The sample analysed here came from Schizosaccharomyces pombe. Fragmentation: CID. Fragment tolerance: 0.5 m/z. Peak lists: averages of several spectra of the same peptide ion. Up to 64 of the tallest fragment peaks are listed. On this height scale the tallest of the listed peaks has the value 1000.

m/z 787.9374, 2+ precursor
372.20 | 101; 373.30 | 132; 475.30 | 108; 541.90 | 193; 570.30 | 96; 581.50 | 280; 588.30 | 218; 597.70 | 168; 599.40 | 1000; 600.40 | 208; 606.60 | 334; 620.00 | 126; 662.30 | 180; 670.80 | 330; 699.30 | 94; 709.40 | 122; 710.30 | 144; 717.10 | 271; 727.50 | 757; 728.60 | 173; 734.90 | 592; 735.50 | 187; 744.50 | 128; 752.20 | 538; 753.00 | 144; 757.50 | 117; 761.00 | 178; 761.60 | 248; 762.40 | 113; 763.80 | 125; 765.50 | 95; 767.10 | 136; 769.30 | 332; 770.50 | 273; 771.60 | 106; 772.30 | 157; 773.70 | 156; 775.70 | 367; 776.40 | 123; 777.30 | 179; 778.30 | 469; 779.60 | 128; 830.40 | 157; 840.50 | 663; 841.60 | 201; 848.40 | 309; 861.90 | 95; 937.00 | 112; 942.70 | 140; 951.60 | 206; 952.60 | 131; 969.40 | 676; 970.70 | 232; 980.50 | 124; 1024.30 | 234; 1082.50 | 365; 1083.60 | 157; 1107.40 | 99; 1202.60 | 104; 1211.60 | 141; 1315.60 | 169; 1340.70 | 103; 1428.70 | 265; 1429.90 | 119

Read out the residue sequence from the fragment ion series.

For precursor m/z 787.9374 and charge 2+: neutral mass 1573.860 Da.

y ions in order from the C-terminus, measured from water plus a proton (19.018):
y? 373.30: +354.28 = a stretch of undetermined residues
y? 599.40: +226.10 = maybe E + P, or L/I + L/I; order not shown
y? 727.50: +128.10 = K/Q
y? 840.50: +113.00 = L/I
y? 969.40: +128.90 = E
y? 1082.50: +113.10 = L/I
y? 1211.60: +129.10 = E
y? 1340.70: +129.10 = E
Going from the last y ion to the whole peptide (MH+): 234.17 = a stretch of undetermined residues

Take a proton (1.007) as the start and read the b series from the N-terminus:
b? 848.40: +847.39 = a stretch of undetermined residues
b? 1202.60: +354.20 = a stretch of undetermined residues
b? 1315.60: +113.00 = L/I
b? 1428.70: +113.10 = L/I
End of the b ladder to MH+ - H2O: 128.16 = K/Q

Together the steps give {234.17}EELEL(K/Q){226.10}LL(K/Q), with each open stretch written as its mass. L is written for L/I.

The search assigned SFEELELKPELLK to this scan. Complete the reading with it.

The gap of 234.17 is SF, calculated 234.100.
The gap of 226.10 is PE, calculated 226.095.
The whole peptide comes to 1573.860 Da, against 1573.860 measured.

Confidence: near certain
Fragment ions: 373.30 = y3; 541.90 = y9²⁺; 588.30 = b5-H2O; 599.40 = y5; 600.40 = y5 iso1; 606.60 = y10²⁺; 670.80 = y11²⁺; 709.40 = y6-H2O; 710.30 = y6-NH3; 727.50 = y6; 728.60 = y6 iso1; 744.50 = y12²⁺; 830.40 = b7-H2O; 840.50 = y7; 841.60 = y7 iso1; 848.40 = b7; 951.60 = y8-H2O; 952.60 = y8-H2O iso1; 969.40 = y8; 1082.50 = y9; 1083.60 = y9 iso1; 1202.60 = b10; 1211.60 = y10; 1315.60 = b11; 1340.70 = y11; 1428.70 = b12